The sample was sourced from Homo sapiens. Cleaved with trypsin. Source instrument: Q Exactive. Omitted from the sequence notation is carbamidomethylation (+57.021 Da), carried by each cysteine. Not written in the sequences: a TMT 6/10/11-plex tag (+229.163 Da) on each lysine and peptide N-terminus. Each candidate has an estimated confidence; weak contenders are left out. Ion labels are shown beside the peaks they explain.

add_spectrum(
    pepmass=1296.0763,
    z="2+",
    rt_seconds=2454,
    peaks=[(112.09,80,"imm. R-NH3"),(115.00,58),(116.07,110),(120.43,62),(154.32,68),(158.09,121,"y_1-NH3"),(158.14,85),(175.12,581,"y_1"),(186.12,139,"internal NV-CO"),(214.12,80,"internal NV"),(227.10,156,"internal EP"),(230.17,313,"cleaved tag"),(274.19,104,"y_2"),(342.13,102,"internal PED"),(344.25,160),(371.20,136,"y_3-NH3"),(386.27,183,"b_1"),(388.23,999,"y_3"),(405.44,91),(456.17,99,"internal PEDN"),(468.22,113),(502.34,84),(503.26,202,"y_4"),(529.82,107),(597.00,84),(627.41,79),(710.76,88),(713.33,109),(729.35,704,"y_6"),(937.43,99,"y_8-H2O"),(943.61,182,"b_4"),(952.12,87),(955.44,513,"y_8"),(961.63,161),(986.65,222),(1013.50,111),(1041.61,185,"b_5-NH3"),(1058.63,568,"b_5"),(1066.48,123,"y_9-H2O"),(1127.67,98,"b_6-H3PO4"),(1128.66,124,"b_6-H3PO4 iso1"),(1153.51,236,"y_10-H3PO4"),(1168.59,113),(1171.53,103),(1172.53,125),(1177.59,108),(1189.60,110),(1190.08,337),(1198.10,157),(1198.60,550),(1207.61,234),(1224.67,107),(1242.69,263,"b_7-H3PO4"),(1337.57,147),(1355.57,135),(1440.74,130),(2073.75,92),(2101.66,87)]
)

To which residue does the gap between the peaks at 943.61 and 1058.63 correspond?
The match is aspartate (D): gap 115.02, residue mass 115.03.

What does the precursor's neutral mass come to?
2590.138 Da, the result of (m/z minus 1.00728) times 2.

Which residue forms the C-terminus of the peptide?
Arginine, symbol R.

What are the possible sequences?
{"RKAEDS[Phospho]DS[Phospho]EPEPEDNVR": "99%"}

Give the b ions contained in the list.
b1, b4 and b5.

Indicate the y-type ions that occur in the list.
y1, y2, y3, y4, y6 and y8.